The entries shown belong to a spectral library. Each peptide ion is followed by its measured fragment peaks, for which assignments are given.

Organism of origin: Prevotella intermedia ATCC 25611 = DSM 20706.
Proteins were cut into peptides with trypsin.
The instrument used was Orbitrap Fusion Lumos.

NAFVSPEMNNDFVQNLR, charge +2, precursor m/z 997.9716
- 120.080: 65.9 [Imm-F]
- 129.102: 5.7
- 136.075: 6.2
- 141.066: 3.2
- 147.113: 2.5
- 157.097: 3.3 [SP-CO internal]
- 158.092: 19.4 [a2]
- 175.118: 15.4 [y1]
- 185.092: 5.8 [SP internal]
- 186.087: 37.4 [b2]
- 187.107: 4.4 [VS internal]
- 197.128: 4.0
- 199.107: 7.7 [PE-CO internal]
- 202.082: 2.7
- 204.134: 2.4
- 215.139: 9.8
- 219.113: 5.1 [AF internal]
- 219.149: 10.7 [FV-CO internal]
- 227.102: 12.4 [PE internal]
- 228.098: 3.1
- 228.134: 4.9 [VQ internal]
- 231.097: 3.2
- 243.133: 2.4
- 247.144: 6.8 [FV internal]
- 261.126: 2.5
- 273.119: 7.2
- 274.119: 10.9
- 288.134: 4.4
- 288.203: 2.6 [y2]
- 305.161: 10.1 [a3]
- 310.175: 4.8
- 314.135: 10.4 [SPE internal]
- 315.145: 10.2 [b3-H2O]
- 316.129: 11.0 [b3-NH3]
- 316.166: 4.3 [FVS-H2O internal]
- 326.172: 3.7
- 328.165: 2.4
- 333.156: 100.0 [b3]
- 334.177: 7.1 [FVS internal]
- 341.147: 2.6
- 344.119: 2.6 [NND internal]
- 355.161: 2.4
- 358.141: 4.0 [PEM internal]
- 372.187: 3.6
- 375.166: 6.9
- 376.151: 3.6
- 385.220: 3.0 [y3-NH3]
- 386.216: 3.1
- 387.203: 2.7
- 391.198: 4.4
- 402.246: 7.9 [y3]
- 405.214: 2.6 [AFVS internal]
- 408.195: 2.8
- 409.208: 4.2
- 415.198: 3.1 [b4-NH3]
- 420.188: 3.7
- 432.224: 6.8 [b4]
- 474.233: 2.9
- 484.240: 8.5
- 519.257: 3.3 [b5]
- 530.305: 16.6 [y4]
- 569.199: 3.0
- 571.387: 2.6
- 597.321: 4.4
- 629.372: 12.0 [y5]
- 684.228: 3.0
- 701.253: 3.2 [PEMNND internal]
- 725.381: 4.2
- 738.850: 7.6 [y12^2]
- 776.442: 35.5 [y6]
- 813.425: 3.5
- 854.423: 5.2
- 891.466: 8.1 [y7]
- 988.490: 2.4 [y8-NH3]
- 989.502: 2.7 [y8-NH3 iso1]
- 1005.512: 10.6 [y8]
- 1081.541: 2.9
- 1102.519: 3.0 [y9-NH3]
- 1119.553: 21.6 [y9]
- 1126.547: 22.1
- 1190.543: 11.2
- 1195.599: 4.6
- 1233.564: 3.0 [y10-NH3]
- 1250.593: 19.2 [y10]
- 1310.622: 8.0
- 1362.638: 4.0
- 1379.637: 9.5 [y11]
- 1386.690: 2.7
- 1423.688: 5.0
- 1443.611: 2.6
- 1459.662: 6.3 [y12-NH3]
- 1460.674: 6.7 [y12-NH3 iso1]
- 1476.688: 69.3 [y12]
- 1533.717: 3.3
- 1545.701: 3.3 [y13-H2O]
- 1546.701: 8.5 [y13-NH3]
- 1563.719: 49.0 [y13]
- 1564.721: 53.6 [y13 iso1]
- 1646.764: 3.2
- 1662.788: 13.8 [y14]
Confidence: 99%

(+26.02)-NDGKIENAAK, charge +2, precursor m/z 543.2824
- 84.081: 40.4 [Imm-K-NH3]
- 86.097: 9.2 [Imm-L/I]
- 87.055: 4.4 [Imm-N]
- 110.072: 12.1
- 110.097: 8.5
- 113.071: 21.1 [a1]
- 129.103: 86.4 [y1-H2O]
- 130.087: 36.4 [y1-NH3]
- 141.066: 13.9 [b1]
- 147.114: 57.0 [y1]
- 176.120: 3.2
- 178.235: 3.8
- 186.088: 4.4 [NA internal]
- 186.125: 11.0 [GK internal]
- 197.056: 3.2
- 200.140: 9.0 [y2-H2O]
- 201.125: 3.4 [y2-NH3]
- 202.084: 4.2
- 211.072: 3.2
- 213.051: 4.0
- 218.151: 30.0 [y2]
- 221.141: 13.6
- 226.120: 6.3
- 228.100: 19.9 [a2]
- 230.079: 6.6
- 243.136: 3.4 [IE internal]
- 244.094: 3.0 [EN internal]
- 244.130: 3.7
- 256.095: 35.7 [b2]
- 270.072: 3.0
- 283.141: 4.0
- 289.189: 12.5 [y3]
- 301.132: 11.7
- 309.157: 4.2
- 311.137: 3.6
- 313.117: 20.1 [b3]
- 315.132: 5.0 [ENA internal]
- 319.141: 3.8
- 330.143: 4.2
- 353.150: 3.1
- 357.180: 6.2 [IEN internal]
- 363.132: 5.9
- 379.162: 3.2
- 381.143: 4.1
- 381.191: 7.4
- 386.206: 3.7 [y4-NH3]
- 390.682: 3.5 [b7-NH3^2]
- 396.191: 6.9
- 398.170: 4.6
- 399.196: 5.4 [b7^2]
- 403.233: 26.1 [y4]
- 406.175: 6.5
- 407.197: 3.7
- 415.743: 20.4 [y8^2]
- 416.159: 8.0
- 423.201: 4.0 [b4-H2O]
- 424.186: 18.0 [b4-NH3]
- 426.202: 5.3 [b8-NH3^2]
- 428.218: 7.1 [IENA internal]
- 428.751: 29.9
- 434.713: 4.7 [b8^2]
- 435.216: 6.2
- 441.213: 6.0 [b4]
- 461.718: 3.0 [b9-NH3^2]
- 469.249: 6.0
- 473.258: 12.6 [y9^2]
- 478.249: 3.3
- 486.266: 15.6
- 491.263: 6.5
- 499.256: 3.4
- 511.254: 3.4
- 512.761: 5.9
- 513.256: 3.1
- 514.265: 8.8 [y5-H2O]
- 516.260: 22.5
- 521.767: 14.9
- 522.268: 15.6
- 525.766: 5.1
- 526.247: 16.3
- 532.277: 40.3 [y5]
- 534.777: 28.9 [precursor-NH3^2]
- 545.258: 21.2
- 554.297: 14.9 [b5]
- 570.364: 3.1
- 627.348: 4.1 [y6-H2O]
- 645.362: 100.0 [y6]
- 655.348: 3.3 [a6]
- 683.341: 9.8 [b6]
- 685.370: 3.6
- 773.458: 10.7 [y7]
- 780.360: 4.8 [b7-NH3]
- 797.387: 6.4 [b7]
- 830.480: 31.5 [y8]
- 851.400: 9.2 [b8-NH3]
- 856.495: 7.0
- 868.423: 9.2 [b8]
- 922.444: 3.5
- 926.448: 3.3
- 939.459: 5.2 [b9]
- 945.501: 4.7 [y9]
Confidence: 90%

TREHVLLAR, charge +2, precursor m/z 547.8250
- 84.081: 22.1
- 86.094: 5.0
- 86.097: 60.9 [Imm-L/I]
- 88.040: 3.9
- 110.072: 11.6 [Imm-H]
- 112.088: 5.3 [Imm-R-NH3]
- 113.071: 5.5
- 115.087: 4.1
- 116.071: 7.6
- 129.097: 6.9
- 129.103: 100.0
- 130.087: 7.2
- 132.078: 10.0
- 136.077: 24.1
- 141.066: 4.4
- 142.124: 8.0
- 143.119: 3.6
- 147.114: 15.7
- 158.093: 6.6 [y1-NH3]
- 159.077: 4.5
- 169.134: 4.6
- 175.111: 4.4
- 175.120: 51.3 [y1]
- 178.244: 4.2
- 187.145: 22.7
- 197.130: 9.0
- 203.104: 3.7
- 215.141: 25.8
- 226.084: 4.5
- 229.131: 5.1 [y2-NH3]
- 229.156: 10.9
- 240.136: 17.8
- 241.132: 9.6 [b2-NH3]
- 243.135: 3.9
- 244.168: 16.1
- 246.158: 3.6 [y2]
- 249.162: 17.8
- 254.152: 5.9
- 257.151: 3.7
- 268.168: 4.5
- 277.157: 3.8
- 288.206: 21.2
- 312.169: 9.4 [b5^2]
- 315.205: 6.1
- 317.184: 4.6
- 359.243: 4.0 [y3]
- 363.217: 3.4
- 368.712: 11.4 [b6^2]
- 381.183: 6.7
- 387.202: 3.5 [b3]
- 411.227: 4.1
- 411.253: 4.5
- 420.255: 4.1
- 425.255: 5.2 [b7^2]
- 427.264: 9.8
- 468.248: 4.3
- 472.328: 12.2 [y4]
- 473.724: 8.1
- 482.265: 12.2
- 497.306: 7.0 [y8^2]
- 507.234: 4.3 [b4-NH3]
- 515.793: 6.3
- 520.240: 4.3
- 524.263: 5.3 [b4]
- 525.817: 22.1
- 526.318: 25.5
- 530.314: 5.7
- 539.318: 30.7 [precursor-NH3^2]
- 549.827: 3.5
- 571.398: 9.6 [y5]
- 611.367: 3.5
- 623.330: 8.5 [b5]
- 633.324: 4.3
- 634.328: 6.8
- 665.329: 4.7
- 708.458: 10.4 [y6]
- 711.411: 26.7
- 719.389: 3.6 [b6-NH3]
- 725.426: 41.7
- 736.419: 7.8 [b6]
- 780.358: 6.9
- 807.331: 8.8
- 808.338: 10.8
- 817.412: 11.2
- 819.469: 11.2
- 821.490: 3.4
- 837.502: 19.8 [y7]
- 839.506: 14.2
- 849.502: 7.3 [b7]
- 852.399: 6.3
- 853.401: 6.6
- 853.520: 7.0
- 881.412: 18.5
- 892.536: 3.7
- 918.461: 6.6
- 920.539: 10.3 [b8]
- 938.551: 4.0
- 968.548: 5.5
- 982.454: 7.2
- 982.551: 3.5
Confidence: 99%